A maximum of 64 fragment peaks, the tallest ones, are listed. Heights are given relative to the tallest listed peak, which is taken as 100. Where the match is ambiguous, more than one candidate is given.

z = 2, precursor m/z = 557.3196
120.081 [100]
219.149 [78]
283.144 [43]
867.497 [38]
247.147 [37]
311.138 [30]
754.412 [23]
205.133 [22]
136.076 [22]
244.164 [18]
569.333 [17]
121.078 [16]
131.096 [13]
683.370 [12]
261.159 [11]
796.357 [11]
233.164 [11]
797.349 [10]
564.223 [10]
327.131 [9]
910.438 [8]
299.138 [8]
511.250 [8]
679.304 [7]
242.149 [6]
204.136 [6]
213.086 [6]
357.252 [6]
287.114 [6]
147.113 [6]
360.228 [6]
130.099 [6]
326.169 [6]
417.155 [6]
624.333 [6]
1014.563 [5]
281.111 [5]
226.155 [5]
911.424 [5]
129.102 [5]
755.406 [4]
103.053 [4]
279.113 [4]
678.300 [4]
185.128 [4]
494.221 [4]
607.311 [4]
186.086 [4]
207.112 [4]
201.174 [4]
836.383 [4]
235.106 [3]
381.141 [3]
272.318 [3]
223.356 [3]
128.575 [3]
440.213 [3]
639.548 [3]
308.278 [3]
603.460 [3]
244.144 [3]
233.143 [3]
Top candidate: VFLANPDLPK (prob. 99%)
Mods: none | Formula: C53H84N12O14 | Intensity explained: 56% | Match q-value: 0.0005 | Protein: NADH:flavin oxidoreductase/NADH oxidase N-terminal domain-containing protein (LOC112273530, A0A2K1IU59) | Location: 345-354 | Measured neutral mass: 1112.625 Da | Residues whose order the peaks leave open: P6-D7
Annotation: 120.081: immonium F, 219.149: a2, 867.497: y8, 247.147: b2, 754.412: y7, 244.164: y2, 569.333: y5, 683.370: y6, 261.159: int FL, 233.164: int FL-CO, 327.131: int NPD, 213.086: int PD, 357.252: y3, 147.113: y1, 360.228: b3, 326.169: int PDL, 1014.563: y9, 226.155: y2-H2O, 129.102: y1-H2O, 185.128: int LA, 186.086: int AN, 440.213: int NPDL

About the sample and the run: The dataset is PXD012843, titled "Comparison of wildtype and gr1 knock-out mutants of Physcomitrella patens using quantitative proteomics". Sampled organism(s): Physcomitrium patens. Protein cleavage by trypsin. Recorded with HCD fragmentation (instrument: Q Exactive).